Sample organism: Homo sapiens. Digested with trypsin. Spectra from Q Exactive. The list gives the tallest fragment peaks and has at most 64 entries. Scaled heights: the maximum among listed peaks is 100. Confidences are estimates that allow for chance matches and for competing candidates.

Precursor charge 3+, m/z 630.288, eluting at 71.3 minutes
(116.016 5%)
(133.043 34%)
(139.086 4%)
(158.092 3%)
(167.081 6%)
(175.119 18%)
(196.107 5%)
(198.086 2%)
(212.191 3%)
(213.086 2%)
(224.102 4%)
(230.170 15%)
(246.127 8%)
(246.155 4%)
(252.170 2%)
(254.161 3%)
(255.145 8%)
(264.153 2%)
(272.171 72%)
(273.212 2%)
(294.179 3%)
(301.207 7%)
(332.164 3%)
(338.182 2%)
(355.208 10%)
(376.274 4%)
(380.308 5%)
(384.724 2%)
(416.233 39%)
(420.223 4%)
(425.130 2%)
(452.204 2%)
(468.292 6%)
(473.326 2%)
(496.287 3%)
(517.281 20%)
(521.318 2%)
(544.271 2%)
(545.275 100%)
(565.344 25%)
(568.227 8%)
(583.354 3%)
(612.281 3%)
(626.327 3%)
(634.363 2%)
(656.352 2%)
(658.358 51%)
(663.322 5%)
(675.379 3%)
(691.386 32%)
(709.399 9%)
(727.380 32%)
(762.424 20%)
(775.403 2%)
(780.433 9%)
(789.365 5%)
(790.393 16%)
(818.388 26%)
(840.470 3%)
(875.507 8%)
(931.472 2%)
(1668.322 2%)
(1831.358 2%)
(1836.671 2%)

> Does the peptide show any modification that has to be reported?
Yes (a TMT 6/10/11-plex tag on the N-terminus, carbamidomethylation on C5, phosphorylation on S9 and phosphorylation on T12).

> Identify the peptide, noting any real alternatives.
(+229.16)-ADEIC(+57.02)IAGS(+79.97)PLT(+79.97)PR (very high, 99%)

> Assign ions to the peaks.
m/z 133.043: immonium C(cam)
m/z 158.092: y1-NH3
m/z 175.119: y1
m/z 230.170: intact tag
m/z 254.161: y2-H2O
m/z 255.145: y2-NH3
m/z 272.171: y2
m/z 273.212: a1
m/z 301.207: b1
m/z 332.164: y5^2
m/z 355.208: y3-H3PO4
m/z 416.233: b2
m/z 468.292: y4-H3PO4
m/z 517.281: a3
m/z 545.275: b3
m/z 565.344: y5-H3PO4
m/z 658.358: b4
m/z 663.322: y5
m/z 789.365: y7-H3PO4
m/z 790.393: a5
m/z 818.388: b5
m/z 931.472: b6

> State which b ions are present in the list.
b1, b2, b3, b4, b5 and b6.

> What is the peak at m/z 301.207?
That's b1 at m/z 301.207, in other words the first residue (A), charge 1+.